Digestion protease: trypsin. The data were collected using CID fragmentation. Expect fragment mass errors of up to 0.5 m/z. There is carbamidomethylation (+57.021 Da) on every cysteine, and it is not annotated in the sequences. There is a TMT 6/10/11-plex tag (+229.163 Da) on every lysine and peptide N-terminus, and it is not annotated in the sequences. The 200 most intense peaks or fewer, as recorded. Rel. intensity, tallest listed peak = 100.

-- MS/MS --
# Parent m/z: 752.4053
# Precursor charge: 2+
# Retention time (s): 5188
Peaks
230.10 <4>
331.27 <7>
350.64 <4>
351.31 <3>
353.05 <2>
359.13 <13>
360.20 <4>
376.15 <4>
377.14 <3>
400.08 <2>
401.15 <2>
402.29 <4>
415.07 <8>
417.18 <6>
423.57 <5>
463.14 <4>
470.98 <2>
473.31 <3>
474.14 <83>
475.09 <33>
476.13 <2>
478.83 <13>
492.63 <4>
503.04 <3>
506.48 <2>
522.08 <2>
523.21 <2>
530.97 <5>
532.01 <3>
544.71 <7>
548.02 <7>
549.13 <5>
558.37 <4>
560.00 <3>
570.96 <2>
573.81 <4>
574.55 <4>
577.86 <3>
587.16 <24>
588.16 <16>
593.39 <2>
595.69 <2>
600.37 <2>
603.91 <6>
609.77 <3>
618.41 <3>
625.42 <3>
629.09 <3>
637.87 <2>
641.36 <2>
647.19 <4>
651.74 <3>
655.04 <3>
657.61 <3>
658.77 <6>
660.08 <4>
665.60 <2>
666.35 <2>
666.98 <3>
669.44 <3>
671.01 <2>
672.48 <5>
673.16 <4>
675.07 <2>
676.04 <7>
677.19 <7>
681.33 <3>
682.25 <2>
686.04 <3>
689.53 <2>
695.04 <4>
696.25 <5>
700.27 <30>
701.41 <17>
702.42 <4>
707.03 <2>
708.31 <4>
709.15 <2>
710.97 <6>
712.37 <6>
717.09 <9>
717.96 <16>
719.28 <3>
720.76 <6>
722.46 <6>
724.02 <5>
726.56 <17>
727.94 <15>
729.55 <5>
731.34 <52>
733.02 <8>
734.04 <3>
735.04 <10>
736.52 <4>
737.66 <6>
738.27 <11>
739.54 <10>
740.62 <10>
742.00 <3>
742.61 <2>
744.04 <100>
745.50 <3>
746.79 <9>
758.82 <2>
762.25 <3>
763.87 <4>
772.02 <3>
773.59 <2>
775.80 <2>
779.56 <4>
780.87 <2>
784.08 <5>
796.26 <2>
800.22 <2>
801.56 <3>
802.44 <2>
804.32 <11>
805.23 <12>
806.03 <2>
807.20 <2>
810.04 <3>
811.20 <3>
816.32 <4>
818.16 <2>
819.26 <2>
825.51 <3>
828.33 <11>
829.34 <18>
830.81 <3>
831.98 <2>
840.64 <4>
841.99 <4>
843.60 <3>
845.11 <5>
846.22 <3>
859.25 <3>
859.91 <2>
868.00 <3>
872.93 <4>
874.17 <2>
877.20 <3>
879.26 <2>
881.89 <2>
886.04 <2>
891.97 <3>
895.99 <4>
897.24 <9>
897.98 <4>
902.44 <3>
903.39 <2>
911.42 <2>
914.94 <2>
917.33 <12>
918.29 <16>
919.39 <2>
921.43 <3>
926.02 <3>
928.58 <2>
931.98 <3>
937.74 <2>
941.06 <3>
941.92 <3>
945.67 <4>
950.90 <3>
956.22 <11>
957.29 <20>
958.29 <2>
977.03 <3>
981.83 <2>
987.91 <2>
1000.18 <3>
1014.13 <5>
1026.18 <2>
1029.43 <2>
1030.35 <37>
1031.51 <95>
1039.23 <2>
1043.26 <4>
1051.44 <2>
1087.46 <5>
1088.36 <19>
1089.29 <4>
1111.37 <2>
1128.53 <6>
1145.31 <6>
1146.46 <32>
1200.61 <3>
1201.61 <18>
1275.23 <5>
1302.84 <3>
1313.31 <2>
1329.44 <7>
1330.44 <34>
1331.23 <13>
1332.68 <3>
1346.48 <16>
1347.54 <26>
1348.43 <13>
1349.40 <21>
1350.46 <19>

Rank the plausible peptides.
EDLLQQMLER
Conf.: almost certain
Competing matches: none

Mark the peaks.
417.18 y3, 804.32 y6, 917.33 y7, 1030.35 y8, 359.13 b1, 474.14 b2, 587.16 b3, 700.27 b4, 828.33 b5, 1087.46 b7, 1200.61 b8, 360.20 b1 isotope, 475.09 b2 isotope, 701.41 b4 isotope

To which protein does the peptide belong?
H(+)/Cl(-) exchange transporter 6 (Clcn6, O35454), residues 704 to 713 (other genes whose proteins hold it: 1).

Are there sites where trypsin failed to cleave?
No missed sites.

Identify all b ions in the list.
b1, b2, b3, b4, b5, b7 and b8.